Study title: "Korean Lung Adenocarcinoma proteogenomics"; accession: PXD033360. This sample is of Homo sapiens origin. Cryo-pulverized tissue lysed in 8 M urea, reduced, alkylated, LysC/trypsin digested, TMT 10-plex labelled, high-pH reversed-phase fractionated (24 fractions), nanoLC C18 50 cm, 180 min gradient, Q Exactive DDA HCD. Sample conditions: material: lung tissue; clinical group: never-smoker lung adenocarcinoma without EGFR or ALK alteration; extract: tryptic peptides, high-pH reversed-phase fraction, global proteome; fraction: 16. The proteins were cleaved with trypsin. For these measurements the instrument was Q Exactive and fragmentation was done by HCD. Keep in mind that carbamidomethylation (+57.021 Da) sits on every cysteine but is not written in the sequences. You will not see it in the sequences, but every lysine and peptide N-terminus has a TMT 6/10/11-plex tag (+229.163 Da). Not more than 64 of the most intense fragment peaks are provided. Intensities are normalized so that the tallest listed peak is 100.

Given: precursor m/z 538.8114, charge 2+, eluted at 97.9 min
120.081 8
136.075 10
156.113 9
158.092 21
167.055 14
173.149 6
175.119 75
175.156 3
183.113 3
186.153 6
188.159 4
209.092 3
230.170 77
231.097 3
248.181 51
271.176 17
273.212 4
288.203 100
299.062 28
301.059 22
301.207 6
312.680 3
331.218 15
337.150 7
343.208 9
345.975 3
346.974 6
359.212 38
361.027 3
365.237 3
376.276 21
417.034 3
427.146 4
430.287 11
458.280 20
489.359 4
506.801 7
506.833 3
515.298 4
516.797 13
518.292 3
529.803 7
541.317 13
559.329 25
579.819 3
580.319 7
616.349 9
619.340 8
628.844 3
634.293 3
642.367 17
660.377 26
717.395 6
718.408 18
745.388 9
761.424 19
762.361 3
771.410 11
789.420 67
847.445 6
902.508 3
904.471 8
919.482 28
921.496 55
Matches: {"EVTTEIR": "99%"}
PTMs: only the fixed ones | Chemical formula: C43[13C]4H82N11[15N]O16 | Calculated mass: 1075.6076 Da | Protein: Collagen alpha-3(VI) chain (COL6A3, P12111) | Location: 2453-2459 | Precursor neutral mass: 1075.608 Da | Termini: one end was not made by the enzyme | Stretches of unproven order: none
Explained peaks: 288.203 -> y(2), 230.170 -> whole tag, 175.119 -> y(1), 789.420 -> b(5), 359.212 -> b(1), 660.377 -> b(4), 559.329 -> b(3), 158.092 -> y(1)-NH3, 458.280 -> b(2), 761.424 -> a(5), 718.408 -> y(6), 642.367 -> b(4)-H2O, 271.176 -> y(2)-NH3, 331.218 -> a(1), 541.317 -> b(3)-H2O, 430.287 -> a(2), 771.410 -> b(5)-H2O, 619.340 -> y(5), 529.803 -> p-H2O++, 518.292 -> y(4), 902.508 -> b(6), 231.097 -> int TE